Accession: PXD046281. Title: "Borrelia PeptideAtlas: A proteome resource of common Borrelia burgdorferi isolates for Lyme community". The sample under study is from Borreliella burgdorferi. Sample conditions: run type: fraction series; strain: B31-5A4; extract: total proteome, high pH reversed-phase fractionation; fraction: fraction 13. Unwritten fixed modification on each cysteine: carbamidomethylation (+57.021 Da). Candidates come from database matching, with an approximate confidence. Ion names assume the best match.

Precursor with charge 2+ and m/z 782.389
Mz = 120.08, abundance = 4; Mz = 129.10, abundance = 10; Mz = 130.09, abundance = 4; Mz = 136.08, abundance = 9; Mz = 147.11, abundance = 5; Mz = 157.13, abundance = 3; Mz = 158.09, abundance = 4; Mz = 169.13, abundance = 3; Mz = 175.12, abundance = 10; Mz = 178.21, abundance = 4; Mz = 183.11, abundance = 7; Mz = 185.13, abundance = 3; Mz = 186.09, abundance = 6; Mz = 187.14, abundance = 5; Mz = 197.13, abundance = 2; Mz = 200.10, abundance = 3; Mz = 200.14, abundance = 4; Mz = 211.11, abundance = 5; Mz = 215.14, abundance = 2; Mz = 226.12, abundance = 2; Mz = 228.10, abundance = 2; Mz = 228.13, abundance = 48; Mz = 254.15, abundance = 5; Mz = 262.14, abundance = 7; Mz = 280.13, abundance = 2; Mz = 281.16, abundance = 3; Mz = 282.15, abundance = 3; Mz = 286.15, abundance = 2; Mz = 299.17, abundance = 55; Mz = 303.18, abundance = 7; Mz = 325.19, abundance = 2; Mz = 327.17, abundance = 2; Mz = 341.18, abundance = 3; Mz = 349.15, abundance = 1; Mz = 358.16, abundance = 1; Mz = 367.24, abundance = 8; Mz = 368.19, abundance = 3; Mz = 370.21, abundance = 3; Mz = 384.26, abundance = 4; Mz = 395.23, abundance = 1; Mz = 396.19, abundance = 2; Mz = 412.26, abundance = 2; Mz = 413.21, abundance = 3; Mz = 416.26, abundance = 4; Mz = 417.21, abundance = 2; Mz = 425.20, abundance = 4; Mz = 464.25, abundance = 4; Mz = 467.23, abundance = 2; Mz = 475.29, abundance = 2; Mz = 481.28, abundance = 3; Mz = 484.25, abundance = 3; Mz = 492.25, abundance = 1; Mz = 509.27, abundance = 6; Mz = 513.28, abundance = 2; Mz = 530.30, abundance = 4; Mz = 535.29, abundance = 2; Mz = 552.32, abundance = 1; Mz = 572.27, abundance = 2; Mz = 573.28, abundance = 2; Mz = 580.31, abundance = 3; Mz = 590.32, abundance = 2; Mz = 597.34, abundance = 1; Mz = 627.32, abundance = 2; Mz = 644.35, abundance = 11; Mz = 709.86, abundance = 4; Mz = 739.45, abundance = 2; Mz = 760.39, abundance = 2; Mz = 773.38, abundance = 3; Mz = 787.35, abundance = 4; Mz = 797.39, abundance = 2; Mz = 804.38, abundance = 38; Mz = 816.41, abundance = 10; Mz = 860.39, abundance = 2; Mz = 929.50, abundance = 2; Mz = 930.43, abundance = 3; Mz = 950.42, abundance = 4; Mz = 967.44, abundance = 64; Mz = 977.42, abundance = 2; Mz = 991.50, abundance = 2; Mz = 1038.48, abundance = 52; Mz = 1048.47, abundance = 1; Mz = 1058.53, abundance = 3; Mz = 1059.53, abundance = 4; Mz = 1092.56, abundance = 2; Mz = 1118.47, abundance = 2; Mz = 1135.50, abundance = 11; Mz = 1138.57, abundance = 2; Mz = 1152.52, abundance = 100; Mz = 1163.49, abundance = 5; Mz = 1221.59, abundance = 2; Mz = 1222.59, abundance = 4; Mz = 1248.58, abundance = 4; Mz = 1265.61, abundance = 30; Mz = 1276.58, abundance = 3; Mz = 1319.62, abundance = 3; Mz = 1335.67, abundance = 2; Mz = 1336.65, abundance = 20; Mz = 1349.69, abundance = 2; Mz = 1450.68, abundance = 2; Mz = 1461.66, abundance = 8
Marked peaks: 136.08 is imm Y | 157.13 is int AL-CO | 158.09 is y1-NH3+ | 175.12 is y1+ | 185.13 is int AL | 186.09 is int NA | 200.14 is a2+ | 211.11 is b2-NH3+ | 228.13 is b2+ | 281.16 is b3-H2O+ | 282.15 is b3-NH3+ | 286.15 is y2-NH3+ | 299.17 is b3+ | 303.18 is y2+ | 349.15 is int NAY | 370.21 is int ALNA | 384.26 is a4+ | 395.23 is b4-NH3+ | 412.26 is b4+ | 413.21 is int NALN | 416.26 is y3+ | 509.27 is b5-NH3+ | 513.28 is y4-NH3+ | 530.30 is y4+ | 580.31 is b6-NH3+ | 597.34 is b6+ | 627.32 is y5-NH3+ | 644.35 is y5+ | 773.38 is prec-H2O++ | 787.35 is y6-NH3+ | 804.38 is y6+ | 950.42 is y7-NH3+ | 967.44 is y7+ | 1038.48 is y8+ | 1135.50 is y9-NH3+ | 1152.52 is y9+ | 1248.58 is y10-NH3+ | 1265.61 is y10+ | 1319.62 is y11-NH3+ | 1336.65 is y11+ | 1450.68 is y12+
Plausible peptides:
* LNALNAYCNNLQR, 0.99
Mods: only the fixed ones
Calculated monoisotopic mass: 1562.7624 Da
Share of listed intensity explained: 75%
Order not fixed by the main ion series: none